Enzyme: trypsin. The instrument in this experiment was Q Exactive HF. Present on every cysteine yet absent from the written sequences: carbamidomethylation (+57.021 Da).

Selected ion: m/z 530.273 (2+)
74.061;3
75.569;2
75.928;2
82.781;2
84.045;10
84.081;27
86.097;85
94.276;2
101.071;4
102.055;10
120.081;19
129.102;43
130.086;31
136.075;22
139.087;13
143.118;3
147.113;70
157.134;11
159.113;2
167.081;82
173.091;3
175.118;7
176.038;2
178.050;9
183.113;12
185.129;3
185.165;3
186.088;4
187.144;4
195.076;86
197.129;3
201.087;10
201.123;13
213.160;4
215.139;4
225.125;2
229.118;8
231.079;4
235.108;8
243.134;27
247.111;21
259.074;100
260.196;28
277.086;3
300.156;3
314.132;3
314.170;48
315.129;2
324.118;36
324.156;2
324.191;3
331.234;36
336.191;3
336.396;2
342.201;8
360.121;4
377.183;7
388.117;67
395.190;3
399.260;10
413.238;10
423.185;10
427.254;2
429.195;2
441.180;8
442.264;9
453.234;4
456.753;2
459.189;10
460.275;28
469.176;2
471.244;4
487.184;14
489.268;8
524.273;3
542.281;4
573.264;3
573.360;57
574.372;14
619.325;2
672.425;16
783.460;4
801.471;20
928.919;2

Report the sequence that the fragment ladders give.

For the precursor at m/z 530.273 in charge state 2+, the neutral mass is 1058.531 Da.

y ions, from the C-terminus, starting at water plus a proton (19.018):
y1 147.113: +128.095 = K
y2 260.196: +113.083 = L/I
y3 331.234: +71.038 = A
y4 460.275: +129.041 = E
y5 573.360: +113.085 = L/I
y6 672.425: +99.065 = V
y7 801.471: +129.046 = E
Difference between MH+ and the last y ion: 258.07 = possibly E + E

b ladder, starting at 1.007 for a proton, read from the N-terminus:
b2 259.074: +258.067 = possibly E + E
b3 388.117: +129.043 = E
b4 487.184: +99.067 = V

Reading, N- to C-terminus: <258.067>EVLEALK (unresolved stretches are given as masses). Each L may be isoleucine.

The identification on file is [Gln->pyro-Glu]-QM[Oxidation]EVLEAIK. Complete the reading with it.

- [Gln->pyro-Glu]-QM[Oxidation]: calculated 258.067, observed 258.067
Whole peptide: calculated 1058.532 Da, measured 1058.531.

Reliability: 0.99
Assignments: 84.05 (a1), 84.08 (imm. K-NH3), 86.10 (imm. L/I), 101.07 (imm. Q), 102.06 (imm. E), 129.10 (y1-H2O), 130.09 (y1-NH3), 147.11 (y1), 157.13 (AI-CO internal), 173.09 (EA-CO internal), 185.13 (AI internal), 185.17 (VL-CO internal), 195.08 (b2-CH4SO), 201.09 (EA internal), 201.12 (EV-CO internal), 213.16 (VL internal), 215.14 (LE-CO internal), 225.13 (LE-H2O internal), 229.12 (EV internal), 231.08 (a2), 243.13 (LE internal), 259.07 (b2), 260.20 (y2), 277.09 (M[Oxidation]E internal), 314.17 (LEA internal), 324.12 (b3-CH4SO), 324.19 (EVL-H2O internal), 331.23 (y3), 342.20 (EVL internal), 360.12 (a3), 388.12 (b3), 413.24 (VLEA internal), 423.19 (b4-CH4SO), 427.25 (LEAI internal), 442.26 (y4-H2O), 459.19 (a4), 460.28 (y4), 469.18 (b4-H2O), 471.24 (EVLE internal), 487.18 (b4), 573.36 (y5), 672.43 (y6), 783.46 (y7-H2O), 801.47 (y7)